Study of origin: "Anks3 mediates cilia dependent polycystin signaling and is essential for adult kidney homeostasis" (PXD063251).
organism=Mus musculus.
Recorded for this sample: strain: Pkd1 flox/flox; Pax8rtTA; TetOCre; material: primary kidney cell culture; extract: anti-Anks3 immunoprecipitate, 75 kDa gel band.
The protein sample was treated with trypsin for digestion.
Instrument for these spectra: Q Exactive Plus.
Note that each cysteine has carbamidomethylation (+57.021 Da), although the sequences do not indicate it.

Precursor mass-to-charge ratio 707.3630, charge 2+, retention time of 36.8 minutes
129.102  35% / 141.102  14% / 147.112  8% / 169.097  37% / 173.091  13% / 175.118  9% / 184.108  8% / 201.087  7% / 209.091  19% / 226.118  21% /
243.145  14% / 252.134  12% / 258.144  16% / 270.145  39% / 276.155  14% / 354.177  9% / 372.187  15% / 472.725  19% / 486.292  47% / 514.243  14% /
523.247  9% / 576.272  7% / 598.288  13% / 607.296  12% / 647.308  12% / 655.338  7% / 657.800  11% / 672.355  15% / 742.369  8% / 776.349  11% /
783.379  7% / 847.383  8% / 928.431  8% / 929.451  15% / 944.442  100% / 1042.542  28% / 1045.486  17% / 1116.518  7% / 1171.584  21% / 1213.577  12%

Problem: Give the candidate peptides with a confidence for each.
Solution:
* NKELEQGEPIEK (confident, 99%)

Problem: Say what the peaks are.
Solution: 486.292 y4, 129.102 y1-H2O, 1042.542 y9, 226.118 b2-NH3, 1171.584 y10, 258.144 y2-H2O, 929.451 y8, 672.355 y6, 372.187 b3, 276.155 y2, 243.145 b2, 354.177 b3-H2O, 147.112 y1, 742.369 b6, 928.431 b8, 783.379 y7-NH3
Probable second peptide in the scan: AEPATPAEAAQSDR, 2+, precursor 707.33. Ions: 175.118 y1, 201.087 b2, 576.272 y5, 647.308 y6, 776.349 y7, 944.442 y9, 1045.486 y10, 1213.577 y12